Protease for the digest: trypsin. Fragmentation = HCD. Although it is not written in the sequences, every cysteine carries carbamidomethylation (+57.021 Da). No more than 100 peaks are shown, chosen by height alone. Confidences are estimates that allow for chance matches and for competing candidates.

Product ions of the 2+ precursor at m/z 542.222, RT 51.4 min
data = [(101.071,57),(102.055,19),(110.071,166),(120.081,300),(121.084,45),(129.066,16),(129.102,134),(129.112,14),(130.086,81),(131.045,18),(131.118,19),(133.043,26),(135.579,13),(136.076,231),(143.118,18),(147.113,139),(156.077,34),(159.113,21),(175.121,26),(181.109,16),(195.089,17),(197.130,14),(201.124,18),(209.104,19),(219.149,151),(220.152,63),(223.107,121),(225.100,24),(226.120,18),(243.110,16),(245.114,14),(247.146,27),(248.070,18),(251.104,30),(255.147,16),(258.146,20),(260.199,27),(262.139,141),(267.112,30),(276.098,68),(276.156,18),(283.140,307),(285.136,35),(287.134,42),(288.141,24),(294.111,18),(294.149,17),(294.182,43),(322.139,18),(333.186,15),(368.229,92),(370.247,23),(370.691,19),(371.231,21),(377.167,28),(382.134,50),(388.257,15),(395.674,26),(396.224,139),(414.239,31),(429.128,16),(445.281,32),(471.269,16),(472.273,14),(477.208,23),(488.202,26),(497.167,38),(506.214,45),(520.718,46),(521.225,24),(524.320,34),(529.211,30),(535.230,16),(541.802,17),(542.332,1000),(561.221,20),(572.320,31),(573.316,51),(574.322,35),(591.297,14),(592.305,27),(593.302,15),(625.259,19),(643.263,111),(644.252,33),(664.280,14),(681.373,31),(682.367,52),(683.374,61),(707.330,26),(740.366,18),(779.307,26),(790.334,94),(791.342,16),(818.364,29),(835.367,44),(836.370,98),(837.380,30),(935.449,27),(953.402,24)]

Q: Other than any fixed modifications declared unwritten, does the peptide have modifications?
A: Yes, modified as follows: carbamylation on the N-terminus.

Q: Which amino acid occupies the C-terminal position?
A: K, that is, lysine.

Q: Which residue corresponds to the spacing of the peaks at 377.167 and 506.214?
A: Delta = 129.047; match: glutamate (E) (residue mass 129.043).

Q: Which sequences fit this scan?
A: {"(+43.01)-SYFHEDDK": "probable"}

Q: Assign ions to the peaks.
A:
102.055,imm. E
110.071,imm. H
120.081,imm. F
121.084,imm. F isotope
129.102,y1-H2O
130.086,y1-NH3
131.045,b1
136.076,imm. Y
147.113,y1
245.114,y2-NH3
262.139,y2
276.098,b2-H2O
294.111,b2
322.139,y5²⁺
377.167,y3
382.134,int HED
395.674,y6²⁺
477.208,y7²⁺
488.202,y4-H2O
497.167,int HEDD
506.214,y4
625.259,y5-H2O
643.263,y5
790.334,y6
791.342,y6 isotope
953.402,y7

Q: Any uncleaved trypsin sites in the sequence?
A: Zero.